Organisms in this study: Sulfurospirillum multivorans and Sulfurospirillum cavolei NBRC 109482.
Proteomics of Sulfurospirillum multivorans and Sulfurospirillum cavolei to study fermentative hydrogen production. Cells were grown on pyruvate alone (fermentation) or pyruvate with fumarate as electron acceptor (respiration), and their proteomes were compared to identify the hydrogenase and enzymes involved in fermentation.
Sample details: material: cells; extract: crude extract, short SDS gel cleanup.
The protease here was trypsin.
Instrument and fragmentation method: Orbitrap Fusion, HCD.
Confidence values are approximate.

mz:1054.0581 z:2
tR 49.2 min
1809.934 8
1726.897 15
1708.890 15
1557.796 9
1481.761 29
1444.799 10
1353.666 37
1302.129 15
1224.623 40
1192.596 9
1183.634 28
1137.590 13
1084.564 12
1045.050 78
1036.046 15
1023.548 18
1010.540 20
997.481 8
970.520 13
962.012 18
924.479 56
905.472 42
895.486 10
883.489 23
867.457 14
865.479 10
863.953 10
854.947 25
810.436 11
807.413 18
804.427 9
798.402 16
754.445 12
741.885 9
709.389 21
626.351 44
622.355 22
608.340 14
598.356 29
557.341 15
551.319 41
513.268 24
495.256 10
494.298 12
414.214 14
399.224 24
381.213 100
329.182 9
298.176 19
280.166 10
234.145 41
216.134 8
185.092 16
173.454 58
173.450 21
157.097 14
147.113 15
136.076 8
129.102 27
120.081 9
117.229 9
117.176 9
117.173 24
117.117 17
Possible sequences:
1. SPLTGGIKESNVGGTSAGIFSK: high
Modified residues: none; Precursor mass error: +2.8 ppm; Explained intensity: 80%; Bonds covered: 20 of 21; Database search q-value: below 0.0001; Residues whose order the peaks leave open: none
Peak assignments: 120.08: immonium F; 129.10: y1-H2O; 147.11: y1; 157.10: a2; 185.09: b2; 216.13: y2-H2O; 234.15: y2; 280.17: b3-H2O; 298.18: b3; 329.18: internal-LTGG; 381.21: y3; 399.22: b4; 494.30: y4; 495.26: b6-H2O; 513.27: b6; 551.32: y5; 598.36: a7; 608.34: b7-H2O; 622.36: y6; 626.35: b7; 709.39: y7; 754.45: b8; 798.40: b18-H2O^2; 807.41: b18^2; 810.44: y8; 854.95: y18^2; 863.95: b19^2; 865.48: b9-H2O; 867.46: y9; 883.49: b9; 905.47: y19^2; 924.48: y10; 962.01: y20^2; 970.52: b10; 1010.54: y21^2; 1023.55: y11; 1045.05: p-H2O^2; 1084.56: b11; 1137.59: y12; 1183.63: b12; 1224.62: y13; 1353.67: y14; 1481.76: y15; 1708.89: y18; 1726.90: b19; 1809.93: y19